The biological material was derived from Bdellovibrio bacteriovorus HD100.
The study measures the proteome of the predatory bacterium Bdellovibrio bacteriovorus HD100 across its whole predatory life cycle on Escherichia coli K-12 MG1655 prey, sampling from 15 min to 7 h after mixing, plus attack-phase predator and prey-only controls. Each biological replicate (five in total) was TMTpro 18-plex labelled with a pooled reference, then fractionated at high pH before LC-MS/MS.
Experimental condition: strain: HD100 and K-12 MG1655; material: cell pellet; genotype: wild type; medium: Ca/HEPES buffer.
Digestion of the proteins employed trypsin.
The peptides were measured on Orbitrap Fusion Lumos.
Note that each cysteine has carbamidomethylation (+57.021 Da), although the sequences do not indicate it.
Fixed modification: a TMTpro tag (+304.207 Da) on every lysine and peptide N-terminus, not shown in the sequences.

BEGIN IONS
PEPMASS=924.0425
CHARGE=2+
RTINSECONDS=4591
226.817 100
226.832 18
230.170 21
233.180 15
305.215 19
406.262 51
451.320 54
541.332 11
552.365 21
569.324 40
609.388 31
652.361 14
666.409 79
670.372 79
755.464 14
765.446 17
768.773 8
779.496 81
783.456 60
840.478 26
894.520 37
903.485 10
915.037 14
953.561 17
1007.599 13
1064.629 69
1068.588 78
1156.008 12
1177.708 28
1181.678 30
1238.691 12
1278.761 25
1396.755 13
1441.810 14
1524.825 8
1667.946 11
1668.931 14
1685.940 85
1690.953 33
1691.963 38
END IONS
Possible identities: {"TYTIGLDLGGTK": "99%"}
Modifications: only the fixed ones; Precursor error: +0.4 ppm; Share of listed intensity explained: 72%; Organism: Bdellovibrio bacteriovorus; Precursor neutral mass: 1846.070 Da; Stretches of unproven order: none
Peak identities:
451.320,y1 +K
552.365,y2 +T
609.388,y3 +G
666.409,y4 +G
779.496,y5 +L
894.520,y6 +D
1007.599,y7 +L
1064.629,y8 +G
1177.708,y9 +I
1278.761,y10 +T
1441.810,y11 +Y
406.262,b1 +T
569.324,b2 +Y
670.372,b3 +T
783.456,b4 +I
840.478,b5 +G
953.561,b6 +L
1068.588,b7 +D
1181.678,b8 +L
1238.691,b9 +G
1396.755,b11 +GT
652.361,b3-H2O
765.446,b4-H2O
541.332,a2
755.464,a4
915.037,parent-H2O++
305.215,cleaved tag